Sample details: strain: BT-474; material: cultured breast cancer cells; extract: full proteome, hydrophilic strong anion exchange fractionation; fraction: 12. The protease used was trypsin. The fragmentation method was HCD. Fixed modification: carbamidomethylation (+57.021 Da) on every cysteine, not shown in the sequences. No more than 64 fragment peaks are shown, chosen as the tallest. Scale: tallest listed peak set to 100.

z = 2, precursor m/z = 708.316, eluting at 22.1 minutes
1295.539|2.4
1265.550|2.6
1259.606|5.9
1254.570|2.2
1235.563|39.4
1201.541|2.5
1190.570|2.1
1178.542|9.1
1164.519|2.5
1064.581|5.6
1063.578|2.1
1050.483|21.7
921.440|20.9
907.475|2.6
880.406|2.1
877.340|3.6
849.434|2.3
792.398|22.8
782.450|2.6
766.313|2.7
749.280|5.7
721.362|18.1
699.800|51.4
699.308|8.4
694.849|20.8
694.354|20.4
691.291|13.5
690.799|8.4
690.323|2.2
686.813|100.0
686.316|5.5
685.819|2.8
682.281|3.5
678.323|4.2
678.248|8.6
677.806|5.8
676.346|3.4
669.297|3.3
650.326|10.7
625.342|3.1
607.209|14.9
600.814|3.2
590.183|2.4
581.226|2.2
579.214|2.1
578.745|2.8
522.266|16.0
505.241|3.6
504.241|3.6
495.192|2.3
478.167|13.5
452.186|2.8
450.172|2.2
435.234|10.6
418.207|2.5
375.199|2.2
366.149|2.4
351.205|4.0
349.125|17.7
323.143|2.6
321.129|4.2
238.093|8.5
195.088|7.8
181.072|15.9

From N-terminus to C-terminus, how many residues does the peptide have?
Residues: 12.

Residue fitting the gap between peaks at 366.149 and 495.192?
The residue matching the gap of 129.043 is glutamate (E), residue mass 129.043.

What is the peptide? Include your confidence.
[Carbamyl]-HGQEEAAQSPYR [99%]

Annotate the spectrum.
435.23: y3, 522.27: y4, 650.33: y5, 721.36: y6, 792.40: y7, 921.44: y8, 1050.48: y9, 1178.54: y10, 1235.56: y11, 181.07: b1, 238.09: b2, 366.15: b3, 495.19: b4, 766.31: b7, 418.21: y3-NH3, 505.24: y4-NH3, 349.13: b3-NH3, 478.17: b4-NH3, 607.21: b5-NH3, 678.25: b6-NH3, 749.28: b7-NH3, 877.34: b8-NH3, 699.31: parent-H2O^2, 699.80: parent-NH3^2